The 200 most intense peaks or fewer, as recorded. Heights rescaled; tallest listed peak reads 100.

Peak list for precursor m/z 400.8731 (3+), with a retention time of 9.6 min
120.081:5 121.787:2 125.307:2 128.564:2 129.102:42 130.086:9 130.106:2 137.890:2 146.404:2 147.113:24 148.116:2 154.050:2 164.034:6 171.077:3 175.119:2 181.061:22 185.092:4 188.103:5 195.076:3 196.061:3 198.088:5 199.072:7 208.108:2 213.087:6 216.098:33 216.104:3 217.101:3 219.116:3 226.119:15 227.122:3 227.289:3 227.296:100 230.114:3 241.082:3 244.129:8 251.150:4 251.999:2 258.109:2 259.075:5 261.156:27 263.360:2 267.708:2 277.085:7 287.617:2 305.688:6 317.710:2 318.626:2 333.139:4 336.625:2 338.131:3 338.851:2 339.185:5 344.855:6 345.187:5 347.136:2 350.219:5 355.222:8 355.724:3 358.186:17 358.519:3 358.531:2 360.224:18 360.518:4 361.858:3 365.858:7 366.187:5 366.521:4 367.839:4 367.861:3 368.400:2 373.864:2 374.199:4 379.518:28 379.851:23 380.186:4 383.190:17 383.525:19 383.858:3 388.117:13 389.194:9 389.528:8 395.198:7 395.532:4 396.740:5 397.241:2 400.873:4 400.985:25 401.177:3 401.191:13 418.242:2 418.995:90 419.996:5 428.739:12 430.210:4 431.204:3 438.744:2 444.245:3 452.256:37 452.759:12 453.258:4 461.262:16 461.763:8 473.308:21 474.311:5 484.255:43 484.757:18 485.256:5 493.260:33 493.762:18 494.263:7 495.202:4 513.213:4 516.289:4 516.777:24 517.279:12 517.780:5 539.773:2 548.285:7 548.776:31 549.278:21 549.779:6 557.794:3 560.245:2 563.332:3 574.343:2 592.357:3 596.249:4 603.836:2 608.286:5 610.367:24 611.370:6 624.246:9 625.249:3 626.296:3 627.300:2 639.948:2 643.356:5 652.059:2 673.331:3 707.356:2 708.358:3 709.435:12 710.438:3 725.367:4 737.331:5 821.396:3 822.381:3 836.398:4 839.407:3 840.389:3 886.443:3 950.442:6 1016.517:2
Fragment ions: 147.113 is y1 +K; 261.156 is y2 +N; 360.224 is y3 +V; 473.308 is y4 +L; 610.367 is y5 +H; 305.688 is y5 2+; 709.435 is y6 +V; 355.222 is y6 2+; 428.739 is y7 2+ +M[+15.9949]; 493.260 is y8 2+ +E; 216.098 is b2 +SQ; 129.102 is y1-H2O; 130.086 is y1-NH3; 244.129 is y2-NH3; 396.740 is y7-CH4SO 2+; 461.262 is y8-CH4SO 2+; 484.255 is y8-H2O 2+; 548.285 is y9-H2O 2+; 548.776 is y9-NH3 2+; 198.088 is b2-H2O; 199.072 is b2-NH3; 188.103 is a2; 395.198 is parent-NH3 3+; 400.873 is parent 3+; 350.219 is int. VHL; 513.213 is int. EM[+15.9949]VH; 130.106 is y1-H2O 13C; 148.116 is y1 13C; 217.101 is b2 13C; 355.724 is y6 2+ 13C; 395.532 is parent-NH3 3+ 13C; 397.241 is y7-CH4SO 2+ 13C; 461.763 is y8-CH4SO 2+ 13C; 474.311 is y4 13C; 484.757 is y8-H2O 2+ 13C; 485.256 is y8-H2O 2+ 13C2; 493.762 is y8 2+ 13C; 494.263 is y8 2+ 13C2; 549.278 is y9-NH3 2+ 13C; 549.779 is y9-NH3 2+ 13C2; 611.370 is y5 13C; 710.438 is y6 13C
Plausible peptides:
1. SQEM[+15.9949]VHLVNK: 99%
Molecular formula: C50H85N15O17S
Monoisotopic mass: 1199.5969 Da
Backbone bonds with an ion: 8 of 9
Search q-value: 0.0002
Species: Homo sapiens
Neutral mass: 1199.597 Da

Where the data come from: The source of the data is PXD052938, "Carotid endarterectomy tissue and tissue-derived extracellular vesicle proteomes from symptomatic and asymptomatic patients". In terms of species, the sample is from Homo sapiens. Carotid endarterectomy specimens from symptomatic and asymptomatic patients were dissected into the maximally diseased plaque zone and adjacent marginal zones. Extracellular vesicles were isolated from each region and profiled by label-free proteomics alongside a subset of intact tissues. The aim is to see how the plaque vesicle proteome differs by symptom status and tissue region. The digest was prepared with trypsin. Run on Orbitrap Exploris 480, fragmented with HCD.